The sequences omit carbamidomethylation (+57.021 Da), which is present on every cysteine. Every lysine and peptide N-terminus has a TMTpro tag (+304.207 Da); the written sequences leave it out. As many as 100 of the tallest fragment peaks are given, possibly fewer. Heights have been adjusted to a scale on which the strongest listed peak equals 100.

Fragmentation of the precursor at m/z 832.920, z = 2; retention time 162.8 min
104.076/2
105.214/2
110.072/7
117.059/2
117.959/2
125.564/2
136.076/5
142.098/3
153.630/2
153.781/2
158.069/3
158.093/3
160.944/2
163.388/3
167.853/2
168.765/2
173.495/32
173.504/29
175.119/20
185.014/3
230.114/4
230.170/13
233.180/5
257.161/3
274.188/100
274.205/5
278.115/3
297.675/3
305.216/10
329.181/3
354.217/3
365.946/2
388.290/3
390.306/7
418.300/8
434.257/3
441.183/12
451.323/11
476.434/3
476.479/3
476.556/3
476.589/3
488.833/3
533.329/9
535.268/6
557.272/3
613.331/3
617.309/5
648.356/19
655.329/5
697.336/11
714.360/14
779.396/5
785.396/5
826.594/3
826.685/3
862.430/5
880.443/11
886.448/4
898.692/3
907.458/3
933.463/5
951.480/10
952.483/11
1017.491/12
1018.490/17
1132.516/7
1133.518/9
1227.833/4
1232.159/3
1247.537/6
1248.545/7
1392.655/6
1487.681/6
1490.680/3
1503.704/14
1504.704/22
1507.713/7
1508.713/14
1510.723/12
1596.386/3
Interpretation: IDDMTAPPMDVR
Reliability: secure
Elemental formula: C64[13C]7H118N16[15N]2O23S2
Calculated monoisotopic mass: 1663.8234 Da
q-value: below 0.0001
Protein: Replication protein A 32 kDa subunit (Rpa2, Q62193)
Organism: Mus musculus
Peak annotations: [(274.188, "y2"), (175.119, "y1"), (648.356, "b3"), (714.360, "y6"), (1017.491, "y9"), (441.183, "PPMD internal"), (952.483, "b6 13C"), (880.443, "b5"), (697.336, "y6-NH3"), (305.216, "whole tag"), (951.480, "b6"), (1133.518, "y10 13C"), (533.329, "b2"), (418.300, "b1"), (1248.545, "y11 13C"), (1132.516, "y10"), (390.306, "a1"), (1247.537, "y11"), (779.396, "b4"), (617.309, "y5"), (785.396, "y7"), (933.463, "b6-H2O"), (862.430, "b5-H2O"), (886.448, "y8"), (257.161, "y2-NH3"), (158.093, "y1-NH3")]

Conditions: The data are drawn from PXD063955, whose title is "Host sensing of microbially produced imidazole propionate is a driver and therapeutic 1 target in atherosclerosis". Organism of origin: Mus musculus. The study tests whether the microbial metabolite imidazole propionate (ImP) drives atherosclerosis through the imidazoline-1 receptor in myeloid cells. Mouse bone marrow-derived macrophages and embryonic fibroblasts were treated in vitro with or without ImP (10 µM), with or without the receptor antagonist AGN192403, for 3 h, then analysed by proteomics and phosphoproteomics. Proteins were proteolysed with trypsin. Instrument: Orbitrap Fusion; fragmentation: HCD.